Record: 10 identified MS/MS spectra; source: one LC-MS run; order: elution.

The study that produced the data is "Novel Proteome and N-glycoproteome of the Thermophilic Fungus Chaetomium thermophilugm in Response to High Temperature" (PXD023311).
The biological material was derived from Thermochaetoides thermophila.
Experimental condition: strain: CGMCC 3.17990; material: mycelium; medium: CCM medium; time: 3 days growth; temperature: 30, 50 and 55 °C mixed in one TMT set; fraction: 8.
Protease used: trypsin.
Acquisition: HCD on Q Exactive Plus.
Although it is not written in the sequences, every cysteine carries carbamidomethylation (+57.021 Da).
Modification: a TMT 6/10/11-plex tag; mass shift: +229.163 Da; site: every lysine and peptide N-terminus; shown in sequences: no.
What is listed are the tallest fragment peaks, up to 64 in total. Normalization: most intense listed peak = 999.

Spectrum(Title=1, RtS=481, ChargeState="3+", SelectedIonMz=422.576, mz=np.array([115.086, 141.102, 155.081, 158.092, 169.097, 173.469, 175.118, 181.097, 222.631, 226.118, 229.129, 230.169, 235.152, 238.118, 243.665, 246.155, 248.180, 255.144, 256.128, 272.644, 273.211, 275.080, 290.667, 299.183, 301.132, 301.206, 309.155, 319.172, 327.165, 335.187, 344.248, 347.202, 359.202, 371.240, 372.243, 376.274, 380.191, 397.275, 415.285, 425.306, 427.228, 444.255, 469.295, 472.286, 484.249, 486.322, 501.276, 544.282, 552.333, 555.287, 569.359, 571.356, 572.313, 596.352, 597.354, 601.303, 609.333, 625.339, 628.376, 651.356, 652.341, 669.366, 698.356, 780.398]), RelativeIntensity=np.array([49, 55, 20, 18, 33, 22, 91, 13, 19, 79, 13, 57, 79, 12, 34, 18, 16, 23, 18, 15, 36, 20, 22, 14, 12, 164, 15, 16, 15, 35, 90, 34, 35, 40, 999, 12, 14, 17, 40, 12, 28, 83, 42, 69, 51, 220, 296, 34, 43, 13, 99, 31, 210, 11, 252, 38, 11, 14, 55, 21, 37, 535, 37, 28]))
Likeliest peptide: AAPQPAGPTAR [confident, 99%]
Identified fragments: 175.12 = y(1) | 246.16 = y(2) | 347.20 = y(3) | 444.26 = y(4) | 222.63 = y(4) 2+ | 501.28 = y(5) | 572.31 = y(6) | 669.37 = y(7) | 335.19 = y(7) 2+ | 301.21 = b(1) | 372.24 = b(2) | 469.30 = b(3) | 597.35 = b(4) | 158.09 = y(1)-NH3 | 229.13 = y(2)-NH3 | 427.23 = y(4)-NH3 | 484.25 = y(5)-NH3 | 555.29 = y(6)-NH3 | 651.36 = y(7)-H2O | 652.34 = y(7)-NH3 | 780.40 = y(8)-NH3 | 273.21 = a(1) | 344.25 = a(2) | 569.36 = a(4) | 141.10 = AP-CO internal | 155.08 = GP internal | 169.10 = AP internal | 226.12 = PQ internal | 238.12 = GPT-H2O internal | 256.13 = GPT internal | 327.17 = AGPT internal | 230.17 = cleaved tag

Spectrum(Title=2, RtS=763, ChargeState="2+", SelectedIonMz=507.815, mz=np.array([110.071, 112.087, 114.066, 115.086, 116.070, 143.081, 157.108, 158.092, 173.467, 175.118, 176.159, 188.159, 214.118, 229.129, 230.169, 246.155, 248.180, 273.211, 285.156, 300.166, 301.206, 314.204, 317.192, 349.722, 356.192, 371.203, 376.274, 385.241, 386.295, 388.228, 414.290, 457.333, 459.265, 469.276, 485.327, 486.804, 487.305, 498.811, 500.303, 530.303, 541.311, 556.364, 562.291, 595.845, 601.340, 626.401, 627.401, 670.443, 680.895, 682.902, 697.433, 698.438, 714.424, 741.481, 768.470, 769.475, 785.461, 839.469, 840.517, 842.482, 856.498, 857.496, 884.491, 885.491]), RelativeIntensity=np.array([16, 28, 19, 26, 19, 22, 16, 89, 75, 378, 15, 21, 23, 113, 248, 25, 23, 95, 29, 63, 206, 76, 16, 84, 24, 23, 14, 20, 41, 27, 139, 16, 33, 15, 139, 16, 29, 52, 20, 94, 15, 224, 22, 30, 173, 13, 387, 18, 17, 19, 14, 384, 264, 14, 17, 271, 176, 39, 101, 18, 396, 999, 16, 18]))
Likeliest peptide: ALAAAAAAR [confident, 99%]
Identified fragments: 175.12 = y(1) | 246.16 = y(2) | 317.19 = y(3) | 388.23 = y(4) | 459.27 = y(5) | 530.30 = y(6) | 601.34 = y(7) | 714.42 = y(8) | 301.21 = b(1) | 414.29 = b(2) | 485.33 = b(3) | 556.36 = b(4) | 627.40 = b(5) | 698.44 = b(6) | 769.48 = b(7) | 840.52 = b(8) | 157.11 = y(1)-H2O | 158.09 = y(1)-NH3 | 229.13 = y(2)-NH3 | 300.17 = y(3)-NH3 | 371.20 = y(4)-NH3 | 273.21 = a(1) | 386.30 = a(2) | 457.33 = a(3) | 670.44 = a(6) | 741.48 = a(7) | 498.81 = p-H2O 2+ | 115.09 = AA-CO internal | 143.08 = AA internal | 214.12 = AAA internal | 285.16 = AAAA internal | 112.09 = imm(R-NH3) | 230.17 = cleaved tag

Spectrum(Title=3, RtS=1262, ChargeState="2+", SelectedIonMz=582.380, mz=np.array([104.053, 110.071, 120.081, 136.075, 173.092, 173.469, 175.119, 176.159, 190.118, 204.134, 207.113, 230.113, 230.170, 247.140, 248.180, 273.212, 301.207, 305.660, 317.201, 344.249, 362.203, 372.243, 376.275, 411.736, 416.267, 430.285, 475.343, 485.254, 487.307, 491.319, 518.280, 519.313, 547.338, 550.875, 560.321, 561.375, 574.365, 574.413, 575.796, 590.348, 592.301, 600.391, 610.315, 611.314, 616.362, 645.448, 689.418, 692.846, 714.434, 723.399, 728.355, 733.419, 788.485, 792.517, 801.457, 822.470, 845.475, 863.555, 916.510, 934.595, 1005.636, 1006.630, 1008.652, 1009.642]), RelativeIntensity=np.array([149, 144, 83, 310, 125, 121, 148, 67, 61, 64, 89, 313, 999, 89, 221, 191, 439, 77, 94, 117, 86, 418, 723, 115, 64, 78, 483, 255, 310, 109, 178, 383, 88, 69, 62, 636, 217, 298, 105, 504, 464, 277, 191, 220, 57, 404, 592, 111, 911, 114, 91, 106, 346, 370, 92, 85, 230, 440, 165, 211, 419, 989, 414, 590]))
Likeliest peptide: AAFAVVK [confident, 99%]
Identified fragments: 376.28 = y(1) | 475.34 = y(2) | 574.41 = y(3) | 645.45 = y(4) | 792.52 = y(5) | 863.56 = y(6) | 301.21 = b(1) | 372.24 = b(2) | 519.31 = b(3) | 590.35 = b(4) | 689.42 = b(5) | 788.49 = b(6) | 273.21 = a(1) | 344.25 = a(2) | 491.32 = a(3) | 120.08 = imm(F) | 230.17 = cleaved tag

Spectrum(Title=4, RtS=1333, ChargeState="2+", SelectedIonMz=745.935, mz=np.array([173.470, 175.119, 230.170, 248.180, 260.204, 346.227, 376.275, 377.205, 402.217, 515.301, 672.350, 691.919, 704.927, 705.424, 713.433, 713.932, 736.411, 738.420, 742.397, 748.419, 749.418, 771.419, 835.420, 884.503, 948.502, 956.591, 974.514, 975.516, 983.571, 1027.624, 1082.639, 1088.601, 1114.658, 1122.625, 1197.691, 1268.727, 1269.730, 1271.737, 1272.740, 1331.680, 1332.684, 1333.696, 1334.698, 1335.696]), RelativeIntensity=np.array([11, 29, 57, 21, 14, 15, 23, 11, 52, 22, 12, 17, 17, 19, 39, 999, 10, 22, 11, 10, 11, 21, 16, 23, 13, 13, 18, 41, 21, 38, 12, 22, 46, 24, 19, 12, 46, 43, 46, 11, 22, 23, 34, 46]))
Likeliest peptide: M[+15.9949]SASNVLVVGLR [fairly confident, 90%]
Identified fragments: 175.12 = y(1) | 956.59 = y(9) | 1027.62 = y(10) | 1114.66 = y(11) | 377.21 = b(1) | 835.42 = b(6) | 948.50 = b(7) | 672.35 = b(5)-CH4SO | 771.42 = b(6)-CH4SO | 884.50 = b(7)-CH4SO | 983.57 = b(8)-CH4SO | 1082.64 = b(9)-CH4SO | 713.93 = p-CH4SO 2+ | 230.17 = cleaved tag

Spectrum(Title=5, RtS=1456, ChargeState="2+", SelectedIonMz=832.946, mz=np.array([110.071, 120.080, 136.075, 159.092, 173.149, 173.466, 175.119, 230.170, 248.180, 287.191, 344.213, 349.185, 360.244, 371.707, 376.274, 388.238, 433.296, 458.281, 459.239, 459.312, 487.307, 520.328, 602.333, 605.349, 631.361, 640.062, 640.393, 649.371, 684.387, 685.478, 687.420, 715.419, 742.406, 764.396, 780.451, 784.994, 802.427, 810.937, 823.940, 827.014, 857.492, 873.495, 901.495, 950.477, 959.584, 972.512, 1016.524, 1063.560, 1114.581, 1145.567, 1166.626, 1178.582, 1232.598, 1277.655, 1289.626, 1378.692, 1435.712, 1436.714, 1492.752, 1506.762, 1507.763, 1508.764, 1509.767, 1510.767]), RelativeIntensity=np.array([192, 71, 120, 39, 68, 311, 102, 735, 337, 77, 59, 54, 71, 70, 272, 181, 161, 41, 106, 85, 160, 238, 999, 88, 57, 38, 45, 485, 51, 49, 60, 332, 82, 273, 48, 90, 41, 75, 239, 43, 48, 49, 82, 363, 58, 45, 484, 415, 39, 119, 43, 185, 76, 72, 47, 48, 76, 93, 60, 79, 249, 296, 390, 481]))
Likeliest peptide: GTVDIWDESGK [confident, 99%]
Identified fragments: 376.27 = y(1) | 433.30 = y(2) | 520.33 = y(3) | 649.37 = y(4) | 764.40 = y(5) | 950.48 = y(6) | 1063.56 = y(7) | 1178.58 = y(8) | 1277.66 = y(9) | 1378.69 = y(10) | 287.19 = b(1) | 388.24 = b(2) | 487.31 = b(3) | 602.33 = b(4) | 715.42 = b(5) | 901.50 = b(6) | 1016.52 = b(7) | 1145.57 = b(8) | 1232.60 = b(9) | 1289.63 = b(10) | 631.36 = y(4)-H2O | 360.24 = a(2) | 459.31 = a(3) | 687.42 = a(5) | 823.94 = p-H2O 2+ | 159.09 = imm(W) | 230.17 = cleaved tag

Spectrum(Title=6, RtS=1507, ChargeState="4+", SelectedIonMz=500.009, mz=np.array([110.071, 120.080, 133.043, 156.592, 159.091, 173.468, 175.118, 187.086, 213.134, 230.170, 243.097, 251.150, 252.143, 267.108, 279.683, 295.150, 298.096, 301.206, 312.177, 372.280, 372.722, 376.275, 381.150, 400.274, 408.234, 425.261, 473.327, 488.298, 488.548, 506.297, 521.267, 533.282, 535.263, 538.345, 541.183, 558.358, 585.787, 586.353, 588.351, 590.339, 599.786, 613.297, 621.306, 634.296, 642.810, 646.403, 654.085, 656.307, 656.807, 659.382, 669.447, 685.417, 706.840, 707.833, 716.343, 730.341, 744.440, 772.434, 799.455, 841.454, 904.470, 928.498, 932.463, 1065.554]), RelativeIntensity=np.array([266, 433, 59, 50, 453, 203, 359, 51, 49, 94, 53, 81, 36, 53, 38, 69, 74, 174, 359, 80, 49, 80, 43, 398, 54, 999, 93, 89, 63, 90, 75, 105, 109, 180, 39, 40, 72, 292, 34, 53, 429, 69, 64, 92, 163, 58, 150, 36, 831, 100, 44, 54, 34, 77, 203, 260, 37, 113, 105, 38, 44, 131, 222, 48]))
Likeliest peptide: AVWWCHENFILHR [confident, 99%]
Identified fragments: 175.12 = y(1) | 312.18 = y(2) | 156.59 = y(2) 2+ | 425.26 = y(3) | 213.13 = y(3) 2+ | 538.35 = y(4) | 685.42 = y(5) | 799.46 = y(6) | 928.50 = y(7) | 1065.55 = y(8) | 533.28 = y(8) 2+ | 613.30 = y(9) 2+ | 301.21 = b(1) | 400.27 = b(2) | 586.35 = b(3) | 772.43 = b(4) | 932.46 = b(5) | 535.26 = b(6) 2+ | 599.79 = b(7) 2+ | 656.81 = b(8) 2+ | 730.34 = b(9) 2+ | 295.15 = y(2)-NH3 | 408.23 = y(3)-NH3 | 372.28 = a(2) | 558.36 = a(3) | 744.44 = a(4) | 904.47 = a(5) | 251.15 = LH internal | 267.11 = HE internal | 298.10 = CH internal | 381.15 = HEN internal | 541.18 = CHEN internal | 110.07 = imm(H) | 120.08 = imm(F) | 133.04 = imm(C(cam)) | 159.09 = imm(W) | 230.17 = cleaved tag

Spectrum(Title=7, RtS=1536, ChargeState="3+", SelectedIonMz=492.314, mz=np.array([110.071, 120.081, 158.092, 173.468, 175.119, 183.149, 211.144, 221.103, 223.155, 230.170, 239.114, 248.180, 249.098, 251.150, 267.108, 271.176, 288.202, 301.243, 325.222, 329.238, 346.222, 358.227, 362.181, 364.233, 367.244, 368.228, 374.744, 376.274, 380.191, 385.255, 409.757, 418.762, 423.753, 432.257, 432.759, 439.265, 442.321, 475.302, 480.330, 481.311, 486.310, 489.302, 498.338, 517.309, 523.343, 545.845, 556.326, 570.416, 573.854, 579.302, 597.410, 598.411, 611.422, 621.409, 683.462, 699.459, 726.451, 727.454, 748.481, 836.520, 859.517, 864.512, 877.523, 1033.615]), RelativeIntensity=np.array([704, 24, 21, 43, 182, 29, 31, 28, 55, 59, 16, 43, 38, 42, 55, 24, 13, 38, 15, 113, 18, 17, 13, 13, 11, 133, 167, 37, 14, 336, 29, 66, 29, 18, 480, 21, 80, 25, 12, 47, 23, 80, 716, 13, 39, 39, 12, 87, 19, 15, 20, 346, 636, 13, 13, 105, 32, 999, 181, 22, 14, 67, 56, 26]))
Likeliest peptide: VIGVEHILPLR [confident, 99%]
Identified fragments: 175.12 = y(1) | 288.20 = y(2) | 385.26 = y(3) | 498.34 = y(4) | 611.42 = y(5) | 748.48 = y(6) | 374.74 = y(6) 2+ | 877.52 = y(7) | 439.27 = y(7) 2+ | 1033.62 = y(9) | 517.31 = y(9) 2+ | 573.85 = y(10) 2+ | 329.24 = b(1) | 442.32 = b(2) | 598.41 = b(4) | 727.45 = b(5) | 864.51 = b(6) | 432.76 = b(6) 2+ | 489.30 = b(7) 2+ | 545.85 = b(8) 2+ | 158.09 = y(1)-NH3 | 271.18 = y(2)-NH3 | 367.24 = y(3)-H2O | 368.23 = y(3)-NH3 | 480.33 = y(4)-H2O | 481.31 = y(4)-NH3 | 859.52 = y(7)-H2O | 423.75 = b(6)-H2O 2+ | 301.24 = a(1) | 570.42 = a(4) | 699.46 = a(5) | 836.52 = a(6) | 486.31 = p-H2O 3+ | 183.15 = LP-CO internal | 211.14 = LP internal | 223.16 = HI-CO internal | 239.11 = EH-CO internal | 249.10 = EH-H2O internal | 251.15 = HI internal | 267.11 = EH internal | 362.18 = EHI-H2O internal | 364.23 = HIL internal | 380.19 = EHI internal | 110.07 = imm(H) | 230.17 = cleaved tag

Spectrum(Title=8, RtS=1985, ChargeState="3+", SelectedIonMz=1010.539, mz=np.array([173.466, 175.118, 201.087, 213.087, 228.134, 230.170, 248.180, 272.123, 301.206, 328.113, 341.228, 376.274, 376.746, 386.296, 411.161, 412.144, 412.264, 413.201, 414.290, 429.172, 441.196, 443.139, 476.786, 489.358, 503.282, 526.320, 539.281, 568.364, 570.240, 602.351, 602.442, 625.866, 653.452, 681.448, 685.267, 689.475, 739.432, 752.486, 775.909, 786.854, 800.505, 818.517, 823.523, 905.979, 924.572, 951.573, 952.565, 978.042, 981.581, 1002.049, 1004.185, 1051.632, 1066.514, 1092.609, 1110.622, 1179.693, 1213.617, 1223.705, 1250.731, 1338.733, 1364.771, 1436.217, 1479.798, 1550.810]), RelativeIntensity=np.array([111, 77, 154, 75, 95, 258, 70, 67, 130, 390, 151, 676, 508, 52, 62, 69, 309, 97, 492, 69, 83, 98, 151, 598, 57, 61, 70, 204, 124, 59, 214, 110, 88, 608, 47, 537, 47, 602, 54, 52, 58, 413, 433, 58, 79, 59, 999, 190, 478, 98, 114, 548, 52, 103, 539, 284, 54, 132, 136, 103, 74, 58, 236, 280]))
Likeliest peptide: ALPGLAAEVQANDPDDIEYESLLK [confident, 99%]
Identified fragments: 376.27 = y(1) | 489.36 = y(2) | 602.44 = y(3) | 689.48 = y(4) | 818.52 = y(5) | 981.58 = y(6) | 1110.62 = y(7) | 1223.71 = y(8) | 1338.73 = y(9) | 1550.81 = y(11) | 775.91 = y(11) 2+ | 301.21 = b(1) | 414.29 = b(2) | 568.36 = b(4) | 681.45 = b(5) | 752.49 = b(6) | 823.52 = b(7) | 952.57 = b(8) | 1051.63 = b(9) | 1179.69 = b(10) | 1250.73 = b(11) | 1364.77 = b(12) | 1479.80 = b(13) | 800.51 = y(5)-H2O | 1092.61 = y(7)-H2O | 386.30 = a(2) | 653.45 = a(5) | 924.57 = a(8) | 201.09 = AE internal | 213.09 = DP internal | 228.13 = VQ internal | 272.12 = AAE internal | 328.11 = DPD internal | 429.17 = QAND internal | 441.20 = PDDI internal | 443.14 = DPDD internal | 539.28 = PGLAAE internal | 570.24 = PDDIE internal | 230.17 = cleaved tag

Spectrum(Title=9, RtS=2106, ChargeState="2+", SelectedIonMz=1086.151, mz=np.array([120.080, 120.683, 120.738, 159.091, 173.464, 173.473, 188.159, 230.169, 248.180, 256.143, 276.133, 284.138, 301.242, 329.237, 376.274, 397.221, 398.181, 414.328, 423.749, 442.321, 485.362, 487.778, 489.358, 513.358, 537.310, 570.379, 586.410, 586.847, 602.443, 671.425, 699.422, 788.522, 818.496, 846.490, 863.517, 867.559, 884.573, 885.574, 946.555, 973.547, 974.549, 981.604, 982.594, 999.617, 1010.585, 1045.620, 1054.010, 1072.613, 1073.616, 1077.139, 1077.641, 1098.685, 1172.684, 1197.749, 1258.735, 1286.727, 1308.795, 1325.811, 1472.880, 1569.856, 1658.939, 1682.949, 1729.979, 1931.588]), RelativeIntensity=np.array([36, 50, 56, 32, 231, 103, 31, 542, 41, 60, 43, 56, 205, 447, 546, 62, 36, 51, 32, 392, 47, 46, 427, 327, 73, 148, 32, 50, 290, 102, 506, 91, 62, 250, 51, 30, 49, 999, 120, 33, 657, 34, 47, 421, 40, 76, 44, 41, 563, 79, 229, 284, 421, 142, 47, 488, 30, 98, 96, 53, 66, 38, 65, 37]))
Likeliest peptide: VLAGEFQVVNPWLLK [confident, 99%]
Identified fragments: 376.27 = y(1) | 489.36 = y(2) | 602.44 = y(3) | 788.52 = y(4) | 885.57 = y(5) | 999.62 = y(6) | 1098.69 = y(7) | 1197.75 = y(8) | 1325.81 = y(9) | 1472.88 = y(10) | 1658.94 = y(12) | 1729.98 = y(13) | 329.24 = b(1) | 442.32 = b(2) | 513.36 = b(3) | 570.38 = b(4) | 699.42 = b(5) | 846.49 = b(6) | 974.55 = b(7) | 1073.62 = b(8) | 1172.68 = b(9) | 1286.73 = b(10) | 1569.86 = b(12) | 1682.95 = b(13) | 982.59 = y(6)-NH3 | 1308.80 = y(9)-NH3 | 301.24 = a(1) | 414.33 = a(2) | 485.36 = a(3) | 671.43 = a(5) | 818.50 = a(6) | 946.56 = a(7) | 1045.62 = a(8) | 1258.74 = a(10) | 1077.14 = p-H2O 2+ | 1077.64 = p-NH3 2+ | 256.14 = PW-CO internal | 276.13 = FQ internal | 284.14 = PW internal | 397.22 = PWL internal | 398.18 = NPW internal | 120.08 = imm(F) | 159.09 = imm(W) | 230.17 = cleaved tag

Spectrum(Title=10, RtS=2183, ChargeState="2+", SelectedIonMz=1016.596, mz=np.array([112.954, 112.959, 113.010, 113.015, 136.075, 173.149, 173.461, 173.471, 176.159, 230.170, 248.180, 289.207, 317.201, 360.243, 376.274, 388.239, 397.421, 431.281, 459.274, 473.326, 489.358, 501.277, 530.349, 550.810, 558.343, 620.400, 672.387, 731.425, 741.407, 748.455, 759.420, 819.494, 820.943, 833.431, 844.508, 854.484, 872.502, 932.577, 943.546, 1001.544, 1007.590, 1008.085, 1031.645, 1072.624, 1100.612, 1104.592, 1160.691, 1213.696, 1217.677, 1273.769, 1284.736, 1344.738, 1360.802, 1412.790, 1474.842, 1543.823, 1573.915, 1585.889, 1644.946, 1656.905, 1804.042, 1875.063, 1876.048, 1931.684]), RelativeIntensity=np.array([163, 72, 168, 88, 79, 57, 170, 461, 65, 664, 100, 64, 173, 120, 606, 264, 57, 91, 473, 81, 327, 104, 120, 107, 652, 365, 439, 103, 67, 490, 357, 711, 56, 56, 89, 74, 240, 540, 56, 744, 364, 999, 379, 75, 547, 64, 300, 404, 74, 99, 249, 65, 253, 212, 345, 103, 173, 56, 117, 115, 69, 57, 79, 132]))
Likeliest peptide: SAAVNSLEVLAQMLK [confident, 99%]
Identified fragments: 376.27 = y(1) | 489.36 = y(2) | 620.40 = y(3) | 748.46 = y(4) | 819.49 = y(5) | 932.58 = y(6) | 1031.65 = y(7) | 1160.69 = y(8) | 1273.77 = y(9) | 1360.80 = y(10) | 1474.84 = y(11) | 1573.92 = y(12) | 1644.95 = y(13) | 317.20 = b(1) | 388.24 = b(2) | 459.27 = b(3) | 558.34 = b(4) | 672.39 = b(5) | 759.42 = b(6) | 872.50 = b(7) | 1001.54 = b(8) | 1100.61 = b(9) | 1213.70 = b(10) | 1284.74 = b(11) | 1412.79 = b(12) | 1543.82 = b(13) | 1656.91 = b(14) | 731.43 = y(4)-NH3 | 741.41 = b(6)-H2O | 854.48 = b(7)-H2O | 289.21 = a(1) | 360.24 = a(2) | 431.28 = a(3) | 530.35 = a(4) | 844.51 = a(7) | 1007.59 = p-H2O 2+ | 1008.09 = p-NH3 2+ | 230.17 = cleaved tag